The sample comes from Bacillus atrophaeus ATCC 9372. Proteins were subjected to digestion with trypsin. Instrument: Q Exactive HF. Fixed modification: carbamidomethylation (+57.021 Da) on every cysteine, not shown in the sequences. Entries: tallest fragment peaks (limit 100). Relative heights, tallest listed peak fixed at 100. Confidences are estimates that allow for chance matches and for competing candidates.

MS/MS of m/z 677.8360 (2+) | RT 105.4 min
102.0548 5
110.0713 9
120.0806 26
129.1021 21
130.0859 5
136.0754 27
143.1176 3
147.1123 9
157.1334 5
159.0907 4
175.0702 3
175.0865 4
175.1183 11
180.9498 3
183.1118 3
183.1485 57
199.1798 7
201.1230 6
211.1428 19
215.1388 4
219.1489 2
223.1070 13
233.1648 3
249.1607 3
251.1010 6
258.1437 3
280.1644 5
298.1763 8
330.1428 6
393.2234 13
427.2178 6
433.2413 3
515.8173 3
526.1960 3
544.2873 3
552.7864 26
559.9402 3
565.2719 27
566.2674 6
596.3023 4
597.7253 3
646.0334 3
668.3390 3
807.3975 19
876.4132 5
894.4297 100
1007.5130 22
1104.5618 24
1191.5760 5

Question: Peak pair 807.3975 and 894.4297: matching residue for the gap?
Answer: The gap is 87.0322, which matches serine (S), residue mass 87.0320.

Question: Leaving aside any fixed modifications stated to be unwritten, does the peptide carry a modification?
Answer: The answer is no.

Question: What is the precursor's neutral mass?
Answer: 1353.657 Da, the result of (m/z minus 1.00728) times 2.

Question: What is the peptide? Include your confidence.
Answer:
- YSPISELGDFAR (prob. 0.99)

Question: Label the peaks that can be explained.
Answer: imm(E) (102.0548) | imm(F) (120.0806) | imm(Y) (136.0754) | y(1) (175.1183) | internal IS-H2O (183.1118) | internal PI-CO (183.1485) | internal IS (201.1230) | internal PI (211.1428) | a(2) (223.1070) | b(2) (251.1010) | internal SPI-H2O (280.1644) | internal SPI (298.1763) | b(3)-H2O (330.1428) | y(3) (393.2234) | internal PISE (427.2178) | y(10)^2+ (552.7864) | y(5) (565.2719) | y(11)^2+ (596.3023) | y(7) (807.3975) | y(8)-H2O (876.4132) | y(8) (894.4297) | y(9) (1007.5130) | y(10) (1104.5618)

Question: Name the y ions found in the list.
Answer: y1, y3, y5, y7, y8, y9, y10 and y11.